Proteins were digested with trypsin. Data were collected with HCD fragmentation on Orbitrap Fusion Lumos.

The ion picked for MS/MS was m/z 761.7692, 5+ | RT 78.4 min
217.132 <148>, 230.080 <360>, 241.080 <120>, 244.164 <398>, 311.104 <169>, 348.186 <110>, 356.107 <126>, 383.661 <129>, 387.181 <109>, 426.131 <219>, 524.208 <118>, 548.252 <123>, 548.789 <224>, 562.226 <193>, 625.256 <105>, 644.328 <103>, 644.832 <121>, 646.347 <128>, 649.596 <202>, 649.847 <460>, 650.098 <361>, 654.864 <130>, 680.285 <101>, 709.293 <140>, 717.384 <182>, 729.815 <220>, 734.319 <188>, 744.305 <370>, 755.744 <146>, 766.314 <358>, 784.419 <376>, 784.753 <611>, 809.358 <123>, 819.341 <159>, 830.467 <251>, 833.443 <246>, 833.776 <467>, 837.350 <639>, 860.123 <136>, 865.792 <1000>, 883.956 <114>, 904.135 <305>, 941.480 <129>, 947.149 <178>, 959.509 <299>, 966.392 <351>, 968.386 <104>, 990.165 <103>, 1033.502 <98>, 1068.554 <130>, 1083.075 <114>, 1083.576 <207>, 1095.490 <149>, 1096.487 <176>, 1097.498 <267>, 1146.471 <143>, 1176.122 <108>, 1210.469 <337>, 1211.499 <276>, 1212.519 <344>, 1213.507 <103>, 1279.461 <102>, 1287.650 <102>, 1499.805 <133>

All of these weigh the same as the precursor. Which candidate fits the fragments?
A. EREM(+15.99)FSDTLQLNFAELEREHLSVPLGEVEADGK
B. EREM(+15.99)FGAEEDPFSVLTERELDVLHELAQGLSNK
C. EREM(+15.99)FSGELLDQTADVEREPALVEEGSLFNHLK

Answer: B (EREM(+15.99)FGAEEDPFSVLTERELDVLHELAQGLSNK). Matches among the b and y ions: 2 for A, 22 for B and 5 for C.

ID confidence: near certain
Matched peaks:
348.186  y3
383.661  b6^2
548.789  y10^2
562.226  b4
646.347  y6
654.864  y12^2
709.293  b5
717.384  y7
766.314  b6
784.419  y21^3
784.753  y21^3 iso1
809.358  a7
819.341  b7-H2O
830.467  y8
833.443  y15^2
837.350  b7
865.792  y23^3
904.135  y24^3
947.149  y25^3
959.509  y9
966.392  b8
990.165  y26^3
1083.075  y19^2
1083.576  y19^2 iso1
1176.122  y21^2
1210.469  b10